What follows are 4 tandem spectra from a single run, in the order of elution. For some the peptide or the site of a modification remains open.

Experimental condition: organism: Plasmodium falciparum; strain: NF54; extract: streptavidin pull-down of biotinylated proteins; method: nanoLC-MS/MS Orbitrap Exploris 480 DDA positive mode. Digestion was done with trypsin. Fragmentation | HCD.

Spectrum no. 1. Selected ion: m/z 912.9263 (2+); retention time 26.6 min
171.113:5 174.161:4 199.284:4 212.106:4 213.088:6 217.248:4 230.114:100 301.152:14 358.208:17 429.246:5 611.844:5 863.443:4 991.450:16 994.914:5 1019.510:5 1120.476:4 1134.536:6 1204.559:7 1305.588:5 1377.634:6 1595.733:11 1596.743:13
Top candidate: KYGIDATNVGDEGGFAPN
Certainty: 90%
Chemical formula: C79H117N21O29 | Calculated monoisotopic mass: 1823.8326 Da | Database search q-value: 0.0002 | Order not fixed by the main ion series: K1-N8, V9-G10, E12-G14, P17-N18
Peak annotations:
m/z 171.113: int GI
m/z 213.088: y2-17
m/z 230.114: y2
m/z 301.152: y3
m/z 863.443: b8
m/z 1019.510: b10
m/z 1134.536: b11
m/z 1377.634: b14
m/z 1595.733: b16
m/z 1596.743: b16 13C

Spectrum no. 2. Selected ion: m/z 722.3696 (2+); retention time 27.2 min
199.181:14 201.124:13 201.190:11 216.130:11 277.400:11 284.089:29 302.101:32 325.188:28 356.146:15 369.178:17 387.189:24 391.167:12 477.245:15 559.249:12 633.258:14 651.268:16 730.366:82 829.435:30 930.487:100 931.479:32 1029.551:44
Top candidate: EGDIVTVGQC(+57.02)RPL
Certainty: 90%
Chemical formula: C60H102N18O21S | Calculated monoisotopic mass: 1442.7188 Da | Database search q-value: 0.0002 | Order not fixed by the main ion series: E1-D3, G8-L13
Peak annotations:
m/z 201.124: int VT
m/z 284.089: b3-18
m/z 302.101: b3
m/z 730.366: y6
m/z 829.435: y7
m/z 930.487: y8
m/z 1029.551: y9

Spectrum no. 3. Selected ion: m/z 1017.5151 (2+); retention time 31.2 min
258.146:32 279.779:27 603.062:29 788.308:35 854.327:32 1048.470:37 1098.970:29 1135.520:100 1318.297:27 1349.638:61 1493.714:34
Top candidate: TGVLNTVTISPDGSLC(+57.02)ASGGK
Certainty: 60%
Peak annotations:
m/z 258.146: b3
m/z 1048.470: y11
m/z 1135.520: y12
m/z 1349.638: y14

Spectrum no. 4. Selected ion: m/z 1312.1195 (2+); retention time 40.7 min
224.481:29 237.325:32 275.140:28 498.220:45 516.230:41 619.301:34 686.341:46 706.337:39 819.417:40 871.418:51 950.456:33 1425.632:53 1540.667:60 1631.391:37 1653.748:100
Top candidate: AEVTDVANAVLDGTDCVMLSGETAGGK
Certainty: 90%
Chemical formula: C107H179N29O43S2 | Calculated monoisotopic mass: 2622.2153 Da | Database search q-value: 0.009 | Order not fixed by the main ion series: A1-D5, V6-A7, N8-A9, G13-V17, G21-K27
Peak annotations:
m/z 498.220: b5-18
m/z 516.230: b5
m/z 619.301: y7
m/z 686.341: b7
m/z 706.337: y8
m/z 819.417: y9
m/z 871.418: b9
m/z 950.456: y10
m/z 1425.632: y15
m/z 1540.667: y16
m/z 1653.748: y17